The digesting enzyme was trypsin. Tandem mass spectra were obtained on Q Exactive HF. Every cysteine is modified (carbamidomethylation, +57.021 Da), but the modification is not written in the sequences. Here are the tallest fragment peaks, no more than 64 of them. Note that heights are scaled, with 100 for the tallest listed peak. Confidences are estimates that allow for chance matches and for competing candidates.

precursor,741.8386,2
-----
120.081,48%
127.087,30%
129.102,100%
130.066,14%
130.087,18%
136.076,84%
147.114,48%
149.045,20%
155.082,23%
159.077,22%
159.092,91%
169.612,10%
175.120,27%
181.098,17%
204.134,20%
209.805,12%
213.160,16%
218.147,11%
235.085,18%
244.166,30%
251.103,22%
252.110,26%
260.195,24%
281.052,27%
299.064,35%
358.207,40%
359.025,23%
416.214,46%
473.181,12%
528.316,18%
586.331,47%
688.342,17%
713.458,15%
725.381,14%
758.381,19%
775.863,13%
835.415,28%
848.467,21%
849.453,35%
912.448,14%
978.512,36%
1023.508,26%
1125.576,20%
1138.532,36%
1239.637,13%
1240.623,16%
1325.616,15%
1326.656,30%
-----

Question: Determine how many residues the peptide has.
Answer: It has 13 residues.

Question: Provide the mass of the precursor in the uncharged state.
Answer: Take the m/z, subtract 1.00728, multiply what remains by 2, and you get 1481.663 Da.

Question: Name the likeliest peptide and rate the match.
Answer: ASWDSTFCAVNPK, probability 99%

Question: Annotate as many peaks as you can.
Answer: 147.11 [y1], 244.17 [y2], 358.21 [y3], 528.32 [y5], 688.34 [y6], 835.42 [y7], 1023.51 [y9], 1138.53 [y10], 159.08 [b2], 129.10 [y1-H2O], 130.09 [y1-NH3], 120.08 [imm. F], 159.09 [imm. W]

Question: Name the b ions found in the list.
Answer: b2.

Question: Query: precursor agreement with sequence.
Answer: Error in ppm: +1.2 (calculated m/z 741.8377).

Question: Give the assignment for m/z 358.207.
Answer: That peak, m/z 358.207, is y3: the last 3 residues (NPK), charge 1+.